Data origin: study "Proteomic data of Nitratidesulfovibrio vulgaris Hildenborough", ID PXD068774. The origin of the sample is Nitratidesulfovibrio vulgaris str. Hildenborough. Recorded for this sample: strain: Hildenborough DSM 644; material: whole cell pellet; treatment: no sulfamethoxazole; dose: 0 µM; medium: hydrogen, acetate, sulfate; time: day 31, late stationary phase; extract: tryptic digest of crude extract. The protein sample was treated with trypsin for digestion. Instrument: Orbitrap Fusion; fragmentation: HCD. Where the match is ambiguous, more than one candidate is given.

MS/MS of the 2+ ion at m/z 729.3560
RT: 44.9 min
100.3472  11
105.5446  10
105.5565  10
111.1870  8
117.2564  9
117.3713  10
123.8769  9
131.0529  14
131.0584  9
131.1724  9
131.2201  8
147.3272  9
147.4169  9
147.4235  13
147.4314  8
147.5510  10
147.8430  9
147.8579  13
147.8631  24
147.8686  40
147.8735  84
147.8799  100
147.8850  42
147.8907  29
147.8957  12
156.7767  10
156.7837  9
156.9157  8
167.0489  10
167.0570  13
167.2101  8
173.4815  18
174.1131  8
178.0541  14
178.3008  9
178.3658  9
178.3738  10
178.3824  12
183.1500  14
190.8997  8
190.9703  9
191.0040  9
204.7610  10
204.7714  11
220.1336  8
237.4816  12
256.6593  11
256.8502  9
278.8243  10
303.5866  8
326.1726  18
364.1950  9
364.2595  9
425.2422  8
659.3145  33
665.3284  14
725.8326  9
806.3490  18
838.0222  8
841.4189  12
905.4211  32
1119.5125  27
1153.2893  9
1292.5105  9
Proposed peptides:
  GAPLDVVM(+15.99)SPGAGDR	fairly high
Modified residues: oxidation on M8
Chemical formula: C60H100N18O22S
Matched intensity: 14%
Bond coverage: 5 of 14
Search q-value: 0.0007
Species: Nitratidesulfovibrio vulgaris
Precursor neutral mass: 1456.697 Da
Order not shown by the fragments: G1-A2, P3-L4, D5-V6, S9-R15
Identified fragments: 659.3145 is y7, 806.3490 is y8, 905.4211 is y9, 1119.5125 is y11, 665.3284 is y13++, 841.4189 is y9-CH4SO